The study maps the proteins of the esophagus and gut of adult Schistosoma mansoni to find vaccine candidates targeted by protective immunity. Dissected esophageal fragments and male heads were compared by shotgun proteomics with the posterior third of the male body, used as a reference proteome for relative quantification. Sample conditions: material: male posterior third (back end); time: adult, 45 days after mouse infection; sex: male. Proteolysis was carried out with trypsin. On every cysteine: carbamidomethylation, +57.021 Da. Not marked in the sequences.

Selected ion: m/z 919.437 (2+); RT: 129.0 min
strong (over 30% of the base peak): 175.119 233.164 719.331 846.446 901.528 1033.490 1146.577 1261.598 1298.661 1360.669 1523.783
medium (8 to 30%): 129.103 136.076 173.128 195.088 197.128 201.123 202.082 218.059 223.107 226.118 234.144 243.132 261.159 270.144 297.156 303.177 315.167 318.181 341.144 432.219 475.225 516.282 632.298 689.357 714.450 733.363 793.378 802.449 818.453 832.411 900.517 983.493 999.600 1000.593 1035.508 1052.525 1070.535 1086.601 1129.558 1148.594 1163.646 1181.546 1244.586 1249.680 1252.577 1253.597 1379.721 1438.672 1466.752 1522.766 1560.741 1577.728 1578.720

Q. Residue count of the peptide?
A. It has 16 residues.

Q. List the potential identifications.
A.
  FLGCVDLNSLSAEEQR, 99%

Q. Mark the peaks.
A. 1261.598 -> y11, 1033.490 -> y9, 1360.669 -> y12, 1146.577 -> y10, 719.331 -> y6, 233.164 -> a2, 175.119 -> y1, 261.159 -> b2, 1578.720 -> y14 isotope, 832.411 -> y7, 303.177 -> y2, 632.298 -> y5, 1577.728 -> y14, 432.219 -> y3, 1129.558 -> y10-NH3, 318.181 -> b3, 1244.586 -> y11-NH3
Apparently also in the isolation window: NSIGSESYVADEIIIAR (2+), giving 202.082 -> b2, 315.167 -> b3, 714.450 -> y6, 900.517 -> y8, 1249.680 -> y11, 1522.766 -> y14